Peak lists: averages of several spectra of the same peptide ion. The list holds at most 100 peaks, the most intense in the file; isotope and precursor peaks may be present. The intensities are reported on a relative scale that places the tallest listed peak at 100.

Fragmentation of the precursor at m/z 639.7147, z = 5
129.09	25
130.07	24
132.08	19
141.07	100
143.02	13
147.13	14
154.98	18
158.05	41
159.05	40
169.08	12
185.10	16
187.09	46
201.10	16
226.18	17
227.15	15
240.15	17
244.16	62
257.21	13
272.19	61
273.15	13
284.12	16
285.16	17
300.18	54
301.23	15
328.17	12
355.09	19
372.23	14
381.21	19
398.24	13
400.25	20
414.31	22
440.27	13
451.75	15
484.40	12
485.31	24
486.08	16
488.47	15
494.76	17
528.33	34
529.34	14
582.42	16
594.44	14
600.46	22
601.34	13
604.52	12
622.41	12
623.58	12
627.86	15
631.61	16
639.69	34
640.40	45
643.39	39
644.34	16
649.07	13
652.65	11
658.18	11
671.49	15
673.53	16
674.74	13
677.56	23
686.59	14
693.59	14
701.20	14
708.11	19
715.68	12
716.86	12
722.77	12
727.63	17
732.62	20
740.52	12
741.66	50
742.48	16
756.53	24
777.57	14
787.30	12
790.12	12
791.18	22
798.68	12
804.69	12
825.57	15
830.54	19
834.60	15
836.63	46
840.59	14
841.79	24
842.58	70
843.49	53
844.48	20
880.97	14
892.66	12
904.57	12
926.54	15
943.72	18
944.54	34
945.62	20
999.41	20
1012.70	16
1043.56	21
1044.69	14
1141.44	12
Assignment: LWNAADPGFSLHTFTGHNGQVTSLDFHPK, firm
Modified residues: none | Matched intensity: 32% | Bond coverage: 15 of 28 | Order taken from the database: L1-W2, A5-D6, P7-H12, T13-G19
What each peak is: 147.13 -> y1, 226.18 -> y2-H2O, 244.16 -> y2, 272.19 -> a2, 300.18 -> b2, 381.21 -> y3, 414.31 -> b3, 485.31 -> b4, 528.33 -> y4, 529.34 -> y4 isotope, 643.39 -> y5, 644.34 -> y5 isotope, 756.53 -> y6, 842.58 -> y23^3, 843.49 -> y7, 844.48 -> y7 isotope, 926.54 -> y8-H2O, 943.72 -> y17^2, 944.54 -> y8, 945.62 -> y8 isotope, 1012.70 -> b19^2, 1043.56 -> y9, 1044.69 -> y9 isotope

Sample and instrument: This sample is of Zea mays origin. Spectra were acquired by HCD fragmentation. Expect fragment mass errors of up to 0.5 m/z.